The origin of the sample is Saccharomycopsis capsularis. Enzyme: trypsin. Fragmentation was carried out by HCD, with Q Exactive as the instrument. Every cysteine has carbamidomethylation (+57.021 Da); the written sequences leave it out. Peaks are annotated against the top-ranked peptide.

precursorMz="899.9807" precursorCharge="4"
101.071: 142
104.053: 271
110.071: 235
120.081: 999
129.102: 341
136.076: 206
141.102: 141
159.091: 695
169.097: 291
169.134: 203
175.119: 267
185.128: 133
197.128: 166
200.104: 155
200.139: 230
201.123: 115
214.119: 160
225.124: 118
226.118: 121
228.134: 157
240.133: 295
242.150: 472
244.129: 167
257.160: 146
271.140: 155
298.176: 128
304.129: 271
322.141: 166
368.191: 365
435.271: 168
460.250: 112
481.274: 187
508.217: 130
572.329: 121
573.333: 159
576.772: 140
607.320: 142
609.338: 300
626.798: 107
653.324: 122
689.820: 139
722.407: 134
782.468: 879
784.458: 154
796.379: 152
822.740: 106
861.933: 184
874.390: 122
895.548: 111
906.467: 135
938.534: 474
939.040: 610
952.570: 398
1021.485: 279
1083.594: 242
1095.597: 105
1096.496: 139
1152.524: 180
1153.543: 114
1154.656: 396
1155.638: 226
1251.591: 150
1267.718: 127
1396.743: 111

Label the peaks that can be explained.
101.071 Q immonium, 104.053 M immonium, 110.071 H immonium, 120.081 F immonium, 141.102 int. PA-CO, 169.097 int. PA, 175.119 y1, 185.128 int. IA, 200.104 int. AQ, 200.139 int. QV-CO, 214.119 int. VN, 225.124 b2-NH3, 226.118 int. VSG-H2O, 228.134 int. QV, 240.133 int. PAA, 242.150 b2, 244.129 int. VSG, 271.140 int. GVN, 368.191 int. PAAQ, 435.271 y3, 481.274 int. PAAQL, 572.329 y4, 576.772 b10++, 607.320 b5, 609.338 int. PAAQLQ, 689.820 b13-NH3++, 782.468 y6, 796.379 b15-NH3++, 895.548 y7, 938.534 y17++, 939.040 y17++ iso1, 952.570 y8, 1021.485 b9, 1083.594 y9, 1152.524 b10, 1154.656 y10, 1251.591 b11, 1267.718 y11, 1396.743 y26++

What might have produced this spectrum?
1. LQVEHPTSEMVSGVNLPAAQLQIAMGIPLHFIR [firm, 99%]

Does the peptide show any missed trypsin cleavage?
None were missed.

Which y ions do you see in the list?
y1, y3, y4, y6, y7, y8, y9, y10, y11, y17 and y26.

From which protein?
Acetyl-CoA carboxylase (DASC09_011690, A0AAV5QGQ6, Saccharomycopsis crataegensis), residues 377 to 409.

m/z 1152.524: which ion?
That peak, m/z 1152.524, is b10: the first 10 residues (LQVEHPTSEM), charge 1+.